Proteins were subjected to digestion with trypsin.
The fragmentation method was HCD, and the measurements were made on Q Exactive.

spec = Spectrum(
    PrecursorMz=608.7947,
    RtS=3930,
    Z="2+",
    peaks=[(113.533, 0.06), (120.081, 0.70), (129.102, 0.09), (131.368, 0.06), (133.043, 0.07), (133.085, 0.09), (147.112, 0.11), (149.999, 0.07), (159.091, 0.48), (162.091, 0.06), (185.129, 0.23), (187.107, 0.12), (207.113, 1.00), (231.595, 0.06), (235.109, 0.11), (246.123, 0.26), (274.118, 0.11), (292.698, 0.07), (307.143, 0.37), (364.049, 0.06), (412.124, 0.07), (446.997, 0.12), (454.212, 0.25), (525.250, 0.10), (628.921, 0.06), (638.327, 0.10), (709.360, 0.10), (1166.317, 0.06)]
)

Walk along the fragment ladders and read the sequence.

Converting the precursor at m/z 608.7947 (2+) to neutral mass gives 1215.575 Da.

In the y series, reading runs from the C-terminus and begins at water plus a proton (19.018):
y1 147.112: +128.094 = K
y2 307.143: +160.031 = C(+57.02)
y3 454.212: +147.069 = F
y4 525.250: +71.038 = A
y5 638.327: +113.077 = L/I
y6 709.360: +71.033 = A
Step from the last y ion to MH+: 507.22 = residues left unassigned

Putting the steps together: [507.22]ALAFC[+57.0215]K. This is not a full sequence. L stands for leucine or isoleucine, which have the same mass.

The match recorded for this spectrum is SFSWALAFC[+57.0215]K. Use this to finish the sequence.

SFSW weighs 507.212, for the gap of 507.22.
The peptide's calculated mass is 1215.575 Da.

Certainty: 0.99
Identified fragments:
y1	147.112
y2	307.143
y3	454.212
y4	525.250
y5	638.327
y6	709.360
b2	235.109
y1-18	129.102
a2	207.113
int AL	185.129
int SW-28	246.123
int SW	274.118
immonium F	120.081
immonium C(cam)	133.043
immonium W	159.091